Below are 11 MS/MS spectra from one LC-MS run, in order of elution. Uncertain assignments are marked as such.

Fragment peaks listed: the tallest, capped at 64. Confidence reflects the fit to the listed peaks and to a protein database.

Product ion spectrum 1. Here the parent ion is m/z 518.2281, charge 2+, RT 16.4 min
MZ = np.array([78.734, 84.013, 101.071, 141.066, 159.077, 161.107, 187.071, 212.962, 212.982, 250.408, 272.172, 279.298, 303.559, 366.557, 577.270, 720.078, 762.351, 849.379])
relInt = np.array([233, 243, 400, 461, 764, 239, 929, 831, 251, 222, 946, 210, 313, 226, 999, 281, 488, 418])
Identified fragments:
272.17  y2 +PR
577.27  y4 +SW(diox)
762.35  y6 +GQ
849.38  y7 +S
187.07  b2 +GE
159.08  a2
101.07  immonium Q
Peptide call: GESGQSW(diox)PR (0.85)
Cleavages seen: 4 of 8 | Protein match: Prostaglandin E synthase 3 (PTGES3, Q3ZBF7) | Observed mass: 1034.442 Da

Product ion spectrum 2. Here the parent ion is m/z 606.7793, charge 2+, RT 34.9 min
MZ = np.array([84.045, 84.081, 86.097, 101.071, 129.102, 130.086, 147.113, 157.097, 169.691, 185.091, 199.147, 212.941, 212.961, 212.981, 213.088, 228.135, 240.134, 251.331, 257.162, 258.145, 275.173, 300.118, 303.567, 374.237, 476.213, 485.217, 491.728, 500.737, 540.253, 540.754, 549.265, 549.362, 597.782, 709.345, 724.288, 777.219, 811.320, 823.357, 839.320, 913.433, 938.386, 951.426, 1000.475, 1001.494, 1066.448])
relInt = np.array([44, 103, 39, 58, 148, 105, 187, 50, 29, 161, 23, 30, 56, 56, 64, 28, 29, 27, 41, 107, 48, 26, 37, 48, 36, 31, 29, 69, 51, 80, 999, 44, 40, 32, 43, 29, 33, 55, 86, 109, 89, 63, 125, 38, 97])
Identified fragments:
147.11  y1 +K
275.17  y2 +Q
374.24  y3 +V
709.35  y6 +SPE(na)
913.43  y8 +GF
1000.48  y9 +S
500.74  y9(2+)
549.27  y10(2+) +P
213.09  b2 +DP
300.12  b3 +S
839.32  b8
938.39  b9 +V
1066.45  b10 +Q
129.10  y1-H2O
130.09  y1-NH3
257.16  y2-H2O
258.15  y2-NH3
491.73  y9-H2O(2+)
540.25  y10-H2O(2+)
540.75  y10-NH3(2+)
185.09  a2
811.32  a8
597.78  prec-H2O(2+)
228.14  int(VQ)
476.21  int(PE(na)VQ)
84.05  immonium Q-NH3
84.08  immonium K-NH3
101.07  immonium Q
Peptide call: DPSGFSPEVQK and a sodium ion in place of a proton (+21.982 Da), position not fixed by the fragments (0.90)
Protein match: Retinol-binding protein 4 (RBP4, P18902) | Observed mass: 1211.544 Da

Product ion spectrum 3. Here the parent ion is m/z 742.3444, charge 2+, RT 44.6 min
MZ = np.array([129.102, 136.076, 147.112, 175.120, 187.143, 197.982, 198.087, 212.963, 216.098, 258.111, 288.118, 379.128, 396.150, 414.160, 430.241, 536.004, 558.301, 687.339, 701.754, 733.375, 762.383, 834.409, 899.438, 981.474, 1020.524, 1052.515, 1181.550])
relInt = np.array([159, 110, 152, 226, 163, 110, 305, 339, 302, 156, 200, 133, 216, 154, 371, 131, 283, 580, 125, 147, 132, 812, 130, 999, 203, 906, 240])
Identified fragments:
175.12  y1 +R
430.24  y4 +GPT
558.30  y5 +Q
687.34  y6 +E
834.41  y7 +F
981.47  y8 +F
1052.52  y9 +A
1181.55  y10 +E
216.10  b3 +GSA
198.09  b3-H2O
414.16  b5-H2O
258.11  int(EQ)
288.12  int(ASE)
Peptide call: GSASEAFFEQGPTR (0.99)
Cleavages seen: 9 of 13 | Protein match: ferroxidase (CP, A0A3Q1NJB1) | Observed mass: 1482.674 Da

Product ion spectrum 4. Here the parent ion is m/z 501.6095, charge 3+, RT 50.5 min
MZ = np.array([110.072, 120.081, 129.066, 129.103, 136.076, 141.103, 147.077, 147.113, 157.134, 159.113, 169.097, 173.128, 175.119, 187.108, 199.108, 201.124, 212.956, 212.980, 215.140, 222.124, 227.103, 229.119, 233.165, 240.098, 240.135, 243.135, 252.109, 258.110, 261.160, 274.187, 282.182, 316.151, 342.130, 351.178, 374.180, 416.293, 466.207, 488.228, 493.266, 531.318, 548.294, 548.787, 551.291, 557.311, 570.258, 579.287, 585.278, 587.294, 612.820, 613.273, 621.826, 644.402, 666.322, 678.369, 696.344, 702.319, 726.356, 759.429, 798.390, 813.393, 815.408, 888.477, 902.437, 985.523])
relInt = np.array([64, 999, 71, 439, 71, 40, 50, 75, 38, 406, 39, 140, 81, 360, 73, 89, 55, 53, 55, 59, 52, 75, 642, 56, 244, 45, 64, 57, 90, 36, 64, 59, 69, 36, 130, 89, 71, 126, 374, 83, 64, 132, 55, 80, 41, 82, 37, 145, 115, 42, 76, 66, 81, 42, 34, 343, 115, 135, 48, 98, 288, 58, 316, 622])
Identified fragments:
147.11  y1 +K
416.29  y3 +K(fo)L
531.32  y4 +D
644.40  y5 +L
759.43  y6 +D
888.48  y7 +E
985.52  y8 +P
493.27  y8(2+)
557.31  y9(2+) +K
621.83  y10(2+) +E
678.37  y11(2+) +I
261.16  b2 +FI
129.10  y1-H2O
548.79  y9-NH3(2+)
612.82  y10-H2O(2+)
233.17  a2
199.11  int(PE-CO)
201.12  int(DL-CO)
215.14  int(IE-CO)
227.10  int(PE)
229.12  int(DL)
243.14  int(IE)
342.13  int(PED)
120.08  immonium F
Peptide call: FIEKPEDLDK(fo)LK (0.85)
Cleavages seen: 10 of 11 | Protein match: Glutathione S-transferase A1 (GSTA1, Q28035) | Observed mass: 1501.807 Da

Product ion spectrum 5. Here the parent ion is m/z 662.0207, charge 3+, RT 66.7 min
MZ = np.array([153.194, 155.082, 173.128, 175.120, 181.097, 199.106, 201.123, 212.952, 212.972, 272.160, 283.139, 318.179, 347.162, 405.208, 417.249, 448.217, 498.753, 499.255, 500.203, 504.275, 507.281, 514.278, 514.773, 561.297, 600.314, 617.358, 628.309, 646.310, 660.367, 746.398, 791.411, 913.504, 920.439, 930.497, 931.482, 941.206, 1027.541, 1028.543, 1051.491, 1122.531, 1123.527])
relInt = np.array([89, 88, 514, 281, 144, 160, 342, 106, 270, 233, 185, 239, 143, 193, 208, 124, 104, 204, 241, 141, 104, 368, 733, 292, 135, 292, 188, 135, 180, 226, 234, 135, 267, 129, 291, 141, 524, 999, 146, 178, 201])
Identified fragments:
175.12  y1 +R
405.21  y3 +TE
504.28  y4 +V
617.36  y5 +L
930.50  y8 +GQQ
1027.54  y9 +P
514.28  y9(2+)
646.31  b7
746.40  y14-NH3(2+)
628.31  b7-H2O
283.14  int(PGQ)
Peptide call: FAAAN(deam)GIPTIPGQQLVTER (0.80) / FAAANGIPTIPGQQ(deam)LVTER (0.10)
The fragments leave the site open.
Protein match: Isoaspartyl peptidase/L-asparaginase (ASRGL1, Q32LE5) | Observed mass: 1983.040 Da

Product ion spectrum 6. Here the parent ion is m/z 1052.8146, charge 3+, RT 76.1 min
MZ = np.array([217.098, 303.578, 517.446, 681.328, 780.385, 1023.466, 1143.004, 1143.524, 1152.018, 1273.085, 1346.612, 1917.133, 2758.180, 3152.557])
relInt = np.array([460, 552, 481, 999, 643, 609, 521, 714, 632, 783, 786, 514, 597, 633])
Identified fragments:
681.33  y7
780.39  y8 +V
1023.47  y18(2+)
1152.02  y20(2+) +Q(deam)Q
1273.09  y22(2+) +EL
1346.61  y23(2+) +F
1143.00  y20-H2O(2+)
1143.52  y20-NH3(2+)
217.10  b2-H2O
Peptide call: FSTEFELQ(deam)QLEEFKENNM(ox)DVGFGSGTR (0.25) / FSTEFELQQ(deam)LEEFKENNM(ox)DVGFGSGTR (0.25)
The fragments leave the site open.
Observed mass: 3155.422 Da

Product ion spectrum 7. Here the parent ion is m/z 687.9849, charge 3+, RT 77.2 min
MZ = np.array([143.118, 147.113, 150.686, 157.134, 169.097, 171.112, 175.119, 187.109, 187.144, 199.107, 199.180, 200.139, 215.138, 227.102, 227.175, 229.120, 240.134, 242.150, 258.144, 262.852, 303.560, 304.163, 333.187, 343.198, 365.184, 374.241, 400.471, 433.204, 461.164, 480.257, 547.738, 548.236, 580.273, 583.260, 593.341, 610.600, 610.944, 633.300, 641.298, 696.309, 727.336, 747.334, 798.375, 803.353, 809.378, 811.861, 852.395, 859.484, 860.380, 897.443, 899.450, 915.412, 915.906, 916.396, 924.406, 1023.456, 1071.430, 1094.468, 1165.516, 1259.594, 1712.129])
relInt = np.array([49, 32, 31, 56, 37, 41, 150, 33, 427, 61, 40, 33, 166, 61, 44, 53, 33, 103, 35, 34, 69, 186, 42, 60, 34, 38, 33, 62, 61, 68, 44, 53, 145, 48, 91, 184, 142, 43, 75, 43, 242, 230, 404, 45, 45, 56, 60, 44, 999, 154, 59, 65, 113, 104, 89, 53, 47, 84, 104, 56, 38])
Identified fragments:
175.12  y1 +R
304.16  y2 +E
433.20  y3 +E
580.27  y4 +F
727.34  y5 +F
798.38  y6 +A
897.44  y7 +V
1259.59  y11
747.33  y13(2+) +PD(na)
811.86  y14(2+) +E
860.38  y15(2+) +P
924.41  y16(2+) +Q
215.14  b2 +TL
343.20  b3 +Q
803.35  b7
1023.46  b9 +YG
1094.47  b10 +A
1165.52  b11 +A
915.41  y16-H2O(2+)
915.91  y16-NH3(2+)
187.14  a2
143.12  int(AV-CO)
171.11  int(AV)
199.11  int(PE-CO)
227.10  int(PE)
242.15  int(LQ)
461.16  int(PEPD(na))
Peptide call: TLQPEPDYGAAVAFFEER with a sodium ion in place of a proton (+21.982 Da) (unlocalised) (0.90)
Protein match: N-acyl-aliphatic-L-amino acid amidohydrolase (ACY1, F6REA4) | Observed mass: 2060.933 Da

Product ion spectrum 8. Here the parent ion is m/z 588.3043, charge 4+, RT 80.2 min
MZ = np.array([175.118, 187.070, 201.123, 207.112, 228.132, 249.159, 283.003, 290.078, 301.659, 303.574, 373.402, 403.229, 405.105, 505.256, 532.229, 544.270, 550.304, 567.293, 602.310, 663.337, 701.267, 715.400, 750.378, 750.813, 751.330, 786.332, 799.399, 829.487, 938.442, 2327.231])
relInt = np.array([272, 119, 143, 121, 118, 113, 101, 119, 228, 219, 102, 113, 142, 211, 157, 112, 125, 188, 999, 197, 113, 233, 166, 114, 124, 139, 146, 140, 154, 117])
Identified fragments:
505.26  y5
602.31  y6 +P
301.66  y6(2+)
715.40  y7 +I
663.34  b6
532.23  b5-H2O
249.16  a2
405.11  int(DC(pam)D)
Peptide call: IYEGSILEVDC(pam)DILIPAASEK as its M+1 isotope (0.60)
Observed mass: 2349.188 Da (M+1 peak)

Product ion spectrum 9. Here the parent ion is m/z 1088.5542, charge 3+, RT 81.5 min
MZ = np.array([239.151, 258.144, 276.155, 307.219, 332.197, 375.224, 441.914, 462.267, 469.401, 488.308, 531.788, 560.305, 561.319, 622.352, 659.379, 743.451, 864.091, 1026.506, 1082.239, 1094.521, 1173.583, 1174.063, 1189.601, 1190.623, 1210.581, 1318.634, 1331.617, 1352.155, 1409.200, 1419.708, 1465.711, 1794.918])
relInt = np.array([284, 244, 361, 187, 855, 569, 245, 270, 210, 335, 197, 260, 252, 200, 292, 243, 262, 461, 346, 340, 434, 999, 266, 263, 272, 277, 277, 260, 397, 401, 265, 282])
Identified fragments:
276.16  y2 +EK
375.22  y3 +V
488.31  y4 +L
1189.60  y11
1419.71  y13 +TQ(deam)
1174.06  y21(2+)
1409.20  y25(2+)
1465.71  y26(2+) +L
1026.51  y27(3+) +F
332.20  b3 +ALF
560.31  b5 +LD
659.38  b6 +V
1094.52  b19(2+)
258.14  y2-H2O
Peptide call: ALFLDVQKPSQDEWGKTQ(deam)DAMEAALLVEK as its M+2 isotope (0.85)
Cleavages seen: 12 of 28 | Observed mass: 3262.641 Da (M+2 peak)

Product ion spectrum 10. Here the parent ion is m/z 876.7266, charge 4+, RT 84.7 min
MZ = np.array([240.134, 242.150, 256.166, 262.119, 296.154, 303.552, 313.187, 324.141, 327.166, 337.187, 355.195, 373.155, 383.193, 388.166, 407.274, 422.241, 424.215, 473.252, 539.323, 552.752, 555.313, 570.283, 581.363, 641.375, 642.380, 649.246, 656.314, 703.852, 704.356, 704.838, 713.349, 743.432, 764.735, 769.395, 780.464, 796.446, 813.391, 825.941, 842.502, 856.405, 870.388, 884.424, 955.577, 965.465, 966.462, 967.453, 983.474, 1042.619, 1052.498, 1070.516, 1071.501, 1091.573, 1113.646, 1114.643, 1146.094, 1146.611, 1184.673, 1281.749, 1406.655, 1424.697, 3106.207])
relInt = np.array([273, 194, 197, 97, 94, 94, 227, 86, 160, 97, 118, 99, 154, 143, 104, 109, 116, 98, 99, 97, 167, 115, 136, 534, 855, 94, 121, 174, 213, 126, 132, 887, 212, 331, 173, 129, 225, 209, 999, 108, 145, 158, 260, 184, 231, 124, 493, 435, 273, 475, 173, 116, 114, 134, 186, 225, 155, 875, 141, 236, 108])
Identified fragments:
642.38  y6
743.43  y7 +T
842.50  y8 +V
955.58  y9 +L
1042.62  y10 +S
1113.65  y11 +A
1184.67  y12 +A
1281.75  y13 +P
641.38  y13(2+)
256.17  b3 +AAL
570.28  b6 +ANE
870.39  b9 +DGQ
983.47  b10 +I
1070.52  b11 +S
1424.70  b15
313.19  y6-NH3(2+)
424.22  b5-NH3
965.47  b10-H2O
966.46  b10-NH3
1052.50  b11-H2O
240.13  int(PAA)
242.15  int(QI)
327.17  int(PAAS)
355.20  int(ISPG)
383.19  int(PADV)
581.36  int(PGSLLL)
1114.64  y11 13C
Peptide call: AALANEDGQISPGSLLLAGAIAGMPAASLVTPADVIK as its M+1 isotope (0.90)
Cleavages seen: 14 of 36 | Protein match: Solute carrier family 25 member 13 (SLC25A13, F1MX88) | Observed mass: 3502.877 Da (M+1 peak)

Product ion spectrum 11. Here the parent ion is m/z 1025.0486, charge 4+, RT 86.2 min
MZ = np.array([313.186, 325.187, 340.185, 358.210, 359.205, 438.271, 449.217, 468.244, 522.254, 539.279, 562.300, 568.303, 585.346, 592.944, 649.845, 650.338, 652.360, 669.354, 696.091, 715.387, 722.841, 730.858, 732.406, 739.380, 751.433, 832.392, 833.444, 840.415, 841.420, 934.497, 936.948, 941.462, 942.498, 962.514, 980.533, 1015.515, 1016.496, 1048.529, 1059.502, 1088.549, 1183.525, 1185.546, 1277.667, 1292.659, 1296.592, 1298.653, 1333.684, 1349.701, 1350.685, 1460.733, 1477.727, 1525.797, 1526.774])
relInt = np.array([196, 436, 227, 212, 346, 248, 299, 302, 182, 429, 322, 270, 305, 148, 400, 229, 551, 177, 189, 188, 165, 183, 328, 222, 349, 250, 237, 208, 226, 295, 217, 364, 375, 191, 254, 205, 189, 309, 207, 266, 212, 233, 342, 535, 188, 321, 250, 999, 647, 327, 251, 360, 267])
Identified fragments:
449.22  y4
562.30  y5 +L
732.41  y7 +GL
833.44  y8 +T
934.50  y9 +T
1048.53  y10 +N
1292.66  y12 +PF
1349.70  y13 +G
1477.73  y14 +Q
739.38  y14(2+)
325.19  b3 +INP
438.27  b4 +L
585.35  b5 +F
942.50  b9
1525.80  b14
715.39  y7-NH3
1460.73  y14-NH3
730.86  y14-NH3(2+)
568.30  b5-NH3
669.35  b6-NH3
313.19  int(QAL)
340.19  int(PEI)
358.21  int(PLF)
468.24  int(PEIQ)
539.28  int(PEIQA)
652.36  int(PEIQAL)
Peptide call: INPLFTGQALQENVPEIQALVQTLQGPFNTTGLLNMGK as its M+2 isotope (0.85)
Cleavages seen: 14 of 37 | Protein match: 2-oxoadipate dehydrogenase complex component E1 (DHTKD1, A0A3Q1M6S6) | Observed mass: 4096.165 Da (M+2 peak)

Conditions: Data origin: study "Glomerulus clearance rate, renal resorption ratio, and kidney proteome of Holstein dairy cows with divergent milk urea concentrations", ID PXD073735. Sample from Bos taurus. The study asks why Holstein dairy cows with high milk urea concentrations have lower renal clearance of urea, uric acid and creatinine. It compares renal clearance and the kidney cortex and medulla proteome of 9 high-milk-urea cows with 9 low-milk-urea cows kept on the same diet. Experimental condition: strain: German Holstein; material: kidney cortex and medulla; medium: total mixed ration, 15% crude protein. Proteins were digested with trypsin. The measurements were made on Q Exactive HF.